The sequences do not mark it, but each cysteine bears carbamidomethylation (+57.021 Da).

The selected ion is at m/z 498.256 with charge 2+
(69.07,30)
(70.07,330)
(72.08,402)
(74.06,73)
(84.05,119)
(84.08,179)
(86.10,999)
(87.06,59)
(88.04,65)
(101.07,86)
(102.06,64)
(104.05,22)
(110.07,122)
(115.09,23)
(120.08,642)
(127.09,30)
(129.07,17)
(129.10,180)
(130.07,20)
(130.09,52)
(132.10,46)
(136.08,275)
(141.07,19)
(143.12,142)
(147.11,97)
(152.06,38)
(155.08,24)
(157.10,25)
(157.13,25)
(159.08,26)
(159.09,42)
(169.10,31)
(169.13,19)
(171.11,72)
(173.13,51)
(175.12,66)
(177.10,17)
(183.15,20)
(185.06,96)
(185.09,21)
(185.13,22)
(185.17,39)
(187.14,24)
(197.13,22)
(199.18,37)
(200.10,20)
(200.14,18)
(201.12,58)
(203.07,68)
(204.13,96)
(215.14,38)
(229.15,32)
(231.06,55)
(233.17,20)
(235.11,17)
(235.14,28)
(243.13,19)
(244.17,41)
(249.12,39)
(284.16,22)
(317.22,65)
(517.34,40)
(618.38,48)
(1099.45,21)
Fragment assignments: 147.11 y1 +K; 204.13 y2 +G; 317.22 y3 +I; 517.34 y5 +SI; 618.38 y6 +T; 231.06 b2 +DD; 129.10 y1-H2O; 130.09 y1-NH3; 88.04 a1; 203.07 a2; 143.12 int IG-CO; 171.11 int IG; 173.13 int SI-CO; 201.12 int SI; 249.12 int FT; 74.06 T immonium; 84.08 K-NH3 immonium; 86.10 L/I immonium; 120.08 F immonium
Peptide call: DDFTSIIGK
ID confidence: confident
Mods: none; Chemical formula: C44H70N10O16; Explained intensity: 54%; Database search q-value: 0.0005; Protein: Neuroblastoma amplified sequence (Nbas, E9Q411); Position in protein: 115-123; Taxon: Mus musculus; Neutral mass: 994.497 Da

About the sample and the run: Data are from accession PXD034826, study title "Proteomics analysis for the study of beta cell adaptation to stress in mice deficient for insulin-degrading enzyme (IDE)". Biological source: Mus musculus. The proteins had been digested by trypsin. Mass spectrometer: timsTOF. The software merged each recognised isotope cluster into one peak at charge 1.